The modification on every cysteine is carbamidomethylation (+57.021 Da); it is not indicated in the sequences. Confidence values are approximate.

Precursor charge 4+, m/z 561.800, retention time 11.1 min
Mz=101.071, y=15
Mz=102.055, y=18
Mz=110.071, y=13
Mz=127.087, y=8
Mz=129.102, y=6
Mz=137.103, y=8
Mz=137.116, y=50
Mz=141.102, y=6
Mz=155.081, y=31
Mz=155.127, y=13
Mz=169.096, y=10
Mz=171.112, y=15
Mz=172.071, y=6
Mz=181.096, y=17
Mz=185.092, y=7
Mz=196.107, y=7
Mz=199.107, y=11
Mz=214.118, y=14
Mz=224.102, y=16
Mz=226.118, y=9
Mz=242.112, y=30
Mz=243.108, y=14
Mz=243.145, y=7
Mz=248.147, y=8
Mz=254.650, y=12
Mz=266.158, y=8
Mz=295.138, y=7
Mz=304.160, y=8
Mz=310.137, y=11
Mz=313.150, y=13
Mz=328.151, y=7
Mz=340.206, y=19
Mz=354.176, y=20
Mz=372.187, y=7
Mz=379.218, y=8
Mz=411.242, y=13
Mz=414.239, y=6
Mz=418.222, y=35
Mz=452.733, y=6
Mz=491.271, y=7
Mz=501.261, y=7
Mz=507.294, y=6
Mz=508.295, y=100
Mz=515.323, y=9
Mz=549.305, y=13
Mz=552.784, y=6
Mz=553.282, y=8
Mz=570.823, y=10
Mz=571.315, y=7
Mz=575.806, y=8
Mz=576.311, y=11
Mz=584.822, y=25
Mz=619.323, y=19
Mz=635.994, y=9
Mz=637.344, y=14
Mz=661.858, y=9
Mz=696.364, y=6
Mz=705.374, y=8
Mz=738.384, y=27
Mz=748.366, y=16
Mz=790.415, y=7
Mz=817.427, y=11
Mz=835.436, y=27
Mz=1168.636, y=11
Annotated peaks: y1 = 155.13, y3 = 340.21, y4 = 411.24, y5 = 508.30, y5(2+) = 254.65, y7 = 738.38, y8 = 835.44, y8(2+) = 418.22, b3 = 379.22, b4 = 515.32, b7(2+) = 414.24, b10(2+) = 549.31, b11 = 1168.64, b11(2+) = 584.82, b13(2+) = 661.86, b14(2+) = 705.37, y1-H2O = 137.12, y2-NH3 = 266.16, y5-NH3 = 491.27, y6-H2O = 619.32, y8-H2O = 817.43, y9-H2O(2+) = 452.73, b11-NH3(2+) = 576.31, b14-H2O(2+) = 696.36, int(PG-CO) = 127.09, int(AP-CO) = 141.10, int(PG) = 155.08, int(AP) = 169.10, int(PT-CO) = 171.11, int(NG) = 172.07, int(PT-H2O) = 181.10, int(PS) = 185.09, int(PT) = 199.11, int(VN) = 214.12, int(PGS-H2O) = 224.10, int(GAP) = 226.12, int(PGS) = 242.11, int(NQ) = 243.11, int(PSQ-H2O) = 295.14, int(PTE-H2O) = 310.14, int(PSQ) = 313.15, int(PTE) = 328.15, int(PAGQ) = 354.18, Imm-Q = 101.07, Imm-E = 102.06
Putative IDs: {"K(+8)NQK(+8)PSQVNGAPGSPTEPAGQK(+8)": "99%"}
Modified residues: a heavy SILAC label on K1, a heavy SILAC label on K4 and a heavy SILAC label on K22 | Calculated mass: 2243.1721 Da | Explained intensity: 82% | Backbone bonds with an ion: 12 of 21 | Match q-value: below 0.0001 | Protein's organism: Homo sapiens

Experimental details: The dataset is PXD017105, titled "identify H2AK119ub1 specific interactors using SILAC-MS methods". The material is from Homo sapiens. The protease here was trypsin. Instrument: Q Exactive; fragmentation: HCD.